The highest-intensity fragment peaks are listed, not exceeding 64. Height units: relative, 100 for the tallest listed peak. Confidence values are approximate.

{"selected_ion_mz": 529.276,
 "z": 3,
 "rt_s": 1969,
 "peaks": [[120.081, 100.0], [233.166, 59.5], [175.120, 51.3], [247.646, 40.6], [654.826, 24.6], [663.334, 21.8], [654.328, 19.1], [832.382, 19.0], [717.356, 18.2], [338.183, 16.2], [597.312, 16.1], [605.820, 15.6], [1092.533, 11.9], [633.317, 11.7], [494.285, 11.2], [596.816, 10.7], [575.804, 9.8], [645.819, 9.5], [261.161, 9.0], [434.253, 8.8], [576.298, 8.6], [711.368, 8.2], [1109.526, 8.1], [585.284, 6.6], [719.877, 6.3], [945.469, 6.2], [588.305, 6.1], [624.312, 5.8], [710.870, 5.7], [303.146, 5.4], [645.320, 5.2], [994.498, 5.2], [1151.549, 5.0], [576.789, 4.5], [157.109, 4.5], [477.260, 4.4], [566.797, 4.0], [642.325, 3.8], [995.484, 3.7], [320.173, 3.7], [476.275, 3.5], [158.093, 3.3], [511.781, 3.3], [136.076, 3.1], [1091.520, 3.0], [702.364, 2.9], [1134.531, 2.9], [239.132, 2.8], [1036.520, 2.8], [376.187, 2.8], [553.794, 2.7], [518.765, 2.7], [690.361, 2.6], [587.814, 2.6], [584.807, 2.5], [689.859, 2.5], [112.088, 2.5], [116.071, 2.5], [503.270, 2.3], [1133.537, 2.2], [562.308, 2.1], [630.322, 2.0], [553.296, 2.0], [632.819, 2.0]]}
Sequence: FLDSTGSRLDYRR
Estimated confidence: 0.99
Modified residues: none
Taxon: Homo sapiens
Observed mass: 1584.806 Da
Order not shown by the fragments: G6-D10, Y11-R12
Marked peaks:
- imm(R-NH3), 112.088
- imm(F), 120.081
- imm(Y), 136.076
- y1-H2O, 157.109
- y1-NH3, 158.093
- y1, 175.120
- a2, 233.166
- y3-NH3 2+, 239.132
- y3 2+, 247.646
- b2, 261.161
- internal YR, 320.173
- b3, 376.187
- y3-H2O, 476.275
- y3-NH3, 477.260
- y3, 494.285
- y8-NH3 2+, 503.270
- y8 2+, 511.781
- y9-H2O 2+, 553.296
- y9-NH3 2+, 553.794
- y9 2+, 562.308
- y10-H2O 2+, 596.816
- y10-NH3 2+, 597.312
- y10 2+, 605.820
- y11-H2O 2+, 654.328
- y11-NH3 2+, 654.826
- y11 2+, 663.334
- y12-H2O 2+, 710.870
- y12-NH3 2+, 711.368
- y12 2+, 719.877
- b10, 1092.533

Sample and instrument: The sample originates from Homo sapiens. The sample was digested using trypsin. Fragmented using HCD.